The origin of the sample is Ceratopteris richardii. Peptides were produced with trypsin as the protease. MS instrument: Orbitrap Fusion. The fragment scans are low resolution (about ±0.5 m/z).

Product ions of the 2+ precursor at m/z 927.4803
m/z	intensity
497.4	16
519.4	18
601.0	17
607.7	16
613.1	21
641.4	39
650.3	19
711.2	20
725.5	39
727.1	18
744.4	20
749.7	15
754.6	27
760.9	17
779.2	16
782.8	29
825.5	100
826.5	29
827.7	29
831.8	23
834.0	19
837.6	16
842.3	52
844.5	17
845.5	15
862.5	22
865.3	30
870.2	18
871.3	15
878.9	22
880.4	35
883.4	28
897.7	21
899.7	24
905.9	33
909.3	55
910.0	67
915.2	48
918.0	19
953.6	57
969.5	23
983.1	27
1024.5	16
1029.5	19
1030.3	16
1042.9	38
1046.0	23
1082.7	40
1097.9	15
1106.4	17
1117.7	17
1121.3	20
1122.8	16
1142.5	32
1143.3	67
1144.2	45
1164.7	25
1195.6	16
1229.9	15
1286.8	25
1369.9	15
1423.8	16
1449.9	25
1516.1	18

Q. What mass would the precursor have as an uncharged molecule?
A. Computed: 1852.946 Da. Method: (m/z − 1.00728) × 2.

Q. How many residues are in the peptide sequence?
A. Residue count: 16.

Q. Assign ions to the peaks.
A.
- y5, 641.4
- y12²⁺, 725.5
- a7, 744.4
- y7, 825.5
- y7 isotope, 826.5
- b8-H2O, 883.4
- y8, 953.6
- b9, 1029.5
- y9, 1082.7
- b11-H2O, 1195.6
- y10, 1229.9
- y11, 1286.8
- b13, 1423.8
- y12, 1449.9

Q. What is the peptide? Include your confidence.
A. GIYAYGFEKPSPIQQR
Match confidence: very high
Not ruled out: none

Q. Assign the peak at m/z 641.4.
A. m/z 641.4: y5, the last 5 residues (PIQQR), charge 1+.

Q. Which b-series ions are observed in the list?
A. b9 and b13.